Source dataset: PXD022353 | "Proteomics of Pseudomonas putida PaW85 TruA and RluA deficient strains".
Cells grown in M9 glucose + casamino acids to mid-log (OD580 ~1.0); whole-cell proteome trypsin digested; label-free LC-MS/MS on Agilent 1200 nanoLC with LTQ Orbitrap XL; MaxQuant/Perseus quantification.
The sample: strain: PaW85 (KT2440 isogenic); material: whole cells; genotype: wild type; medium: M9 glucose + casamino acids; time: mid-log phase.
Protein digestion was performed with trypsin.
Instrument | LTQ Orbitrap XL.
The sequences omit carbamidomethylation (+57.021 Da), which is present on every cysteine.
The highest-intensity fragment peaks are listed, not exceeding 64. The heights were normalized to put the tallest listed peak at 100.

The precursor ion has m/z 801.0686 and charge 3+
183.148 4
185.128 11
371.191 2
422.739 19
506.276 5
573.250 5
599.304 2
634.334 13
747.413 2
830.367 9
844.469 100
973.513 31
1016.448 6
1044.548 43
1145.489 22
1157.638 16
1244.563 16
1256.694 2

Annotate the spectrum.
ion	m/z
y4	506.276
y5 +Q	634.334
y6 +I	747.413
y7 +P	844.469
y7++	422.739
y8 +E	973.513
y9 +A	1044.548
y10 +L	1157.638
y11 +V	1256.694
b2 +IA	185.128
b4 +AD	371.191
b6 +LD	599.304
b8 +AC	830.367
b9 +W	1016.448
b10 +E	1145.489
b11 +V	1244.563

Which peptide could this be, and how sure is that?
IAADLDACWEVLAEPIQTVMR
Probability: 99%
Other possibilities: none found

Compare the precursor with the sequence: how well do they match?
The error is +0.9 ppm, given a calculated m/z of 801.0679.

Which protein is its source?
Adenylosuccinate lyase (purB, Q88FR7), residues 375 to 395.

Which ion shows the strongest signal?
It is y7 at m/z 844.469: the last 7 residues (PIQTVMR), charge 1+.

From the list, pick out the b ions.
b2, b4, b6, b8, b9, b10 and b11.